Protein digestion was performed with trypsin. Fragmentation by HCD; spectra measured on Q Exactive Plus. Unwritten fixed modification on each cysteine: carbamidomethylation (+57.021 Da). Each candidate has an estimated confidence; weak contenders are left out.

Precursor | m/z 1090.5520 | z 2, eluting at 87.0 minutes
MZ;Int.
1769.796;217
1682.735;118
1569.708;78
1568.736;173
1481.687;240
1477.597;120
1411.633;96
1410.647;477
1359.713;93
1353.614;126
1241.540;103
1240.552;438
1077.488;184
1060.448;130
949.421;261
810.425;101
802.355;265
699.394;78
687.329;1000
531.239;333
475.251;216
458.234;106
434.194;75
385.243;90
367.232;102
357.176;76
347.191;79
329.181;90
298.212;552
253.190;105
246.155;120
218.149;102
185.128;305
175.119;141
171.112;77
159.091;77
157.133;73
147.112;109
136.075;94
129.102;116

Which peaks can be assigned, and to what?
147.112 → y1 +K
218.149 → y2 +A
347.191 → y3 +E
475.251 → y5 +GA
687.329 → y7 +PD
802.355 → y8 +D
949.421 → y9 +F
1077.488 → y10 +Q
1240.552 → y11 +Y
1353.614 → y12 +L
1410.647 → y13 +G
1481.687 → y14 +A
1568.736 → y15 +S
1769.796 → y17 +SN
185.128 → b2 +LA
298.212 → b3 +L
699.394 → b7
129.102 → y1-H2O
329.181 → y3-H2O
1060.448 → y10-NH3
810.425 → b9-NH3
157.133 → a2
171.112 → internal GL
385.243 → internal ALLS
136.075 → imm. Y

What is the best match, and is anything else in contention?
1. LALLSNSAGLYQFDPDGAEAK (prob. 99%)

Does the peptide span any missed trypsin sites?
Zero missed sites.

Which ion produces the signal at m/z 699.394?
That peak, m/z 699.394, is b7: the first 7 residues (LALLSNS), charge 1+.

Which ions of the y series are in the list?
y1, y2, y3, y5, y7, y8, y9, y10, y11, y12, y13, y14, y15 and y17.

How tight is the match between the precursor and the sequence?
The expected m/z is 1090.5471, making the error +4.5 ppm.